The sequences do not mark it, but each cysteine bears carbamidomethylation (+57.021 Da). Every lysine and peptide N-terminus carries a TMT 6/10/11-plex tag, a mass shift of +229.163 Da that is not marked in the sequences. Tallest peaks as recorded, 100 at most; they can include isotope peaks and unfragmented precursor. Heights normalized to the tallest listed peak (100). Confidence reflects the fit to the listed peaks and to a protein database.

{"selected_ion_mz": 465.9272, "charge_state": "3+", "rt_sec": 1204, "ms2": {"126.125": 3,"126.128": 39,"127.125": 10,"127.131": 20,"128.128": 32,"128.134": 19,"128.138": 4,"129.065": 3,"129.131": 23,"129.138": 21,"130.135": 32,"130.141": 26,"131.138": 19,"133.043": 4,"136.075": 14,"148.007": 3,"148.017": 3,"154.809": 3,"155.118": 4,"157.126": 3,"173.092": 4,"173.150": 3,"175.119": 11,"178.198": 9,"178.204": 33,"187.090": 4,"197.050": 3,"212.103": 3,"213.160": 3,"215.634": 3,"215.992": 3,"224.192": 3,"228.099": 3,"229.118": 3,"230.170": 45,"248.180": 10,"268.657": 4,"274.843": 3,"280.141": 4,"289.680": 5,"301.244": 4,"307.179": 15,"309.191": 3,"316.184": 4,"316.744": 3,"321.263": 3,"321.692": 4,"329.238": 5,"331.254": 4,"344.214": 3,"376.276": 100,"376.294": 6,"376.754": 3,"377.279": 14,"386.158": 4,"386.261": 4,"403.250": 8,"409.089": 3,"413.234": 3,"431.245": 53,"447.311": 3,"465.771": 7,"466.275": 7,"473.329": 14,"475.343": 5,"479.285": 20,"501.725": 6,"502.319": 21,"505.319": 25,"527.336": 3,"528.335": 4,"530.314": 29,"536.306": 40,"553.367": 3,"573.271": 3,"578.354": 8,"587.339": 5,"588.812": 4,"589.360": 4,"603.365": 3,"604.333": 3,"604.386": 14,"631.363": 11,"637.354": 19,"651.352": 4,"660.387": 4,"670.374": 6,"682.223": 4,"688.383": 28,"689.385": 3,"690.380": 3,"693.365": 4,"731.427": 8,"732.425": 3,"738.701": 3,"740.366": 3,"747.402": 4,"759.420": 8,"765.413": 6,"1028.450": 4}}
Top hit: GGSVTGATCK (prob. 0.99)
Modifications: only the fixed ones | Matched intensity: 65% | Cleavages seen: 8 of 9 | Species: Mus musculus | Specificity: one end was not made by the enzyme | Residues the ladder does not order: G1-G2
Ion assignments: y1 (376.28) | y2 (536.31) | y2++ (268.66) | y3 (637.35) | y5 (765.41) | b2 (344.21) | b3 (431.25) | b4 (530.31) | b5 (631.36) | b6 (688.38) | b7 (759.42) | y4-H2O (690.38) | y5-H2O (747.40) | b3-H2O (413.23) | b6-H2O (670.37) | a3 (403.25) | a4 (502.32) | a5 (603.37) | a6 (660.39) | a7 (731.43) | internal GA (129.07) | internal AT (173.09) | immonium C(cam) (133.04) | whole tag (230.17) | reporter ion (126.13) | reporter ion (126.13) | reporter ion (127.13) | reporter ion (127.13) | reporter ion (128.13) | reporter ion (128.13) | reporter ion (128.14) | reporter ion (129.13) | reporter ion (129.14) | reporter ion (130.14) | reporter ion (130.14) | reporter ion (131.14) | y1 13C (377.28) | b6 13C (689.39) | a7 13C (732.43)

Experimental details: Source species: Mus musculus. Recorded for this sample: run type: fraction series; material: liver; genotype: Hlcs floxed; time: 24 h fasted; tmt mix: eGFP-injected control and iCre-injected Hlcs liver knockout; fraction: 2. Enzymatic digestion was performed using trypsin. The spectra come from Orbitrap Fusion Lumos, and fragmentation was by HCD.